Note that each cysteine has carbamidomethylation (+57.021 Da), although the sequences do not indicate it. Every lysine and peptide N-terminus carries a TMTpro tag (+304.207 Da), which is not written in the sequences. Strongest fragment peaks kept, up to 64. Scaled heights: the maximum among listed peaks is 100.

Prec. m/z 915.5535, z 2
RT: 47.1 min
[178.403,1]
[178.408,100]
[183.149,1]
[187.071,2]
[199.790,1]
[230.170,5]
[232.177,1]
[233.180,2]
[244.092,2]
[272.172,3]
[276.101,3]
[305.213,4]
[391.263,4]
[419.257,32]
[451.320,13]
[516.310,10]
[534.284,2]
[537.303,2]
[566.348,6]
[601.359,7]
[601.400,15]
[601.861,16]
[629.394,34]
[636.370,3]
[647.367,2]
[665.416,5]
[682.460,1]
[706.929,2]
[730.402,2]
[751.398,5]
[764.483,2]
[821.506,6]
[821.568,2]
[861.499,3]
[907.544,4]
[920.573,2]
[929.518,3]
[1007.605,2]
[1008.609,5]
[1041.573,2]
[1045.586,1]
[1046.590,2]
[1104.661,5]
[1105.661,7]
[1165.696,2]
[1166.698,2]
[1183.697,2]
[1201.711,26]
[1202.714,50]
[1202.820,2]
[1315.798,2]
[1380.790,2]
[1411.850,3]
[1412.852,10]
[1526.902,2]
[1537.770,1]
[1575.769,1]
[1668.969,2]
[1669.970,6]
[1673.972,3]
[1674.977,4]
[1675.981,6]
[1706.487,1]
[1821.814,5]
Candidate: NPLPPSVGVVDK
Posterior probability: 0.99
Chemical formula: C71[13C]14H142N16[15N]4O23
Precursor error: +0.9 ppm
Cleavages seen: 11 of 11
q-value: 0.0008
Source protein: SERPINE1 mRNA-binding protein 1 (SERBP1, Q8NC51)
Protein's organism: Homo sapiens
Measured neutral mass: 1829.092 Da
Order taken from the database: none
Ions assigned: 629.394 b3, 419.257 b1, 1201.711 y9, 601.400 a3, 451.320 y1, 516.310 b2, 1105.661 y8 13C, 601.359 y9^2+, 821.506 y5, 566.348 y2, 1104.661 y8, 665.416 y3, 305.213 cleaved tag, 391.263 a1, 1411.850 y11, 1007.605 y7, 1183.697 y9-18, 537.303 internal-PPSVGV, 920.573 y6, 1166.698 b9 13C, 764.483 y4, 1165.696 b9

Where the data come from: The specimen is from Homo sapiens. The sample: strain: HCT116; material: cell lysate; extract: soluble fraction after 48-58 °C heat gradient; multiplexed treatments: water control, O-acetyl-ADP-ribose, ADP-ribose, nicotinamide, NAD, AMP (1 mM each). Enzyme used for proteolysis: trypsin. The peptide ions were fragmented by HCD; the mass spectrometer was Orbitrap Fusion Lumos.